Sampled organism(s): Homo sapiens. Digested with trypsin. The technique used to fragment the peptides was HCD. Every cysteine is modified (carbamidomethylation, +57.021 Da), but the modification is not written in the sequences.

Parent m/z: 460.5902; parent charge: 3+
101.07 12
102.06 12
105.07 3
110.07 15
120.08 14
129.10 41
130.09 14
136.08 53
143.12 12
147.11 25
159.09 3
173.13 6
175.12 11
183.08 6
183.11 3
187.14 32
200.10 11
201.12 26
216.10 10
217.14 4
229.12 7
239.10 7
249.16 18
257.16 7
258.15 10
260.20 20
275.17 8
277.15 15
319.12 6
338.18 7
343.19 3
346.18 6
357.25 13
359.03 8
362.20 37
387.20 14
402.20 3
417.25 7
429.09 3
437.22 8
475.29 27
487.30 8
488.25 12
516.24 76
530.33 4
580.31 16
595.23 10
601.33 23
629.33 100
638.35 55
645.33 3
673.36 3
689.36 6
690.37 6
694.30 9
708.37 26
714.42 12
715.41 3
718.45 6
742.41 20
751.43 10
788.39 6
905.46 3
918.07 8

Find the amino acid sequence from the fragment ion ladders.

The precursor appears at m/z 460.5902 with charge 3+; its neutral mass is 1378.749 Da.

y series, read from the C-terminus, starting from water plus a proton (19.018):
y1 147.11: +128.09 = K
y2 275.17: +128.06 = Q
y3 362.20: +87.03 = S
y4 475.29: +113.09 = L/I
y5 638.35: +163.06 = Y
y6 751.43: +113.08 = L/I
Step from the final y ion to the whole peptide (MH+): 628.33 = a gap that this step does not resolve

b series, read from the N-terminus, starting from a proton (1.007):
b 387.20: +386.19 = a gap that this step does not resolve
b 516.24: +129.04 = E
b 629.33: +113.09 = L/I
b 742.41: +113.08 = L/I
b 905.46: +163.05 = Y

That gives [386.19]ELLYLSQK; these steps do not settle the rest. Read L as L or I.

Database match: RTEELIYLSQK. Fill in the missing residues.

Gap 386.19 -> RTE (386.191)
The peptide's calculated mass is 1378.746 Da.

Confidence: 99%
What each peak is: {"147.11": "y1", "275.17": "y2", "362.20": "y3", "475.29": "y4", "638.35": "y5", "751.43": "y6", "387.20": "b3", "516.24": "b4", "629.33": "b5", "742.41": "b6", "905.46": "b7", "129.10": "y1-H2O", "130.09": "y1-NH3", "257.16": "y2-H2O", "258.15": "y2-NH3", "488.25": "a4", "601.33": "a5", "173.13": "int(LS-CO)", "183.11": "int(LS-H2O)", "201.12": "int(LS)", "216.10": "int(SQ)", "249.16": "int(IY-CO)", "277.15": "int(IY)", "101.07": "Q immonium", "102.06": "E immonium", "136.08": "Y immonium"}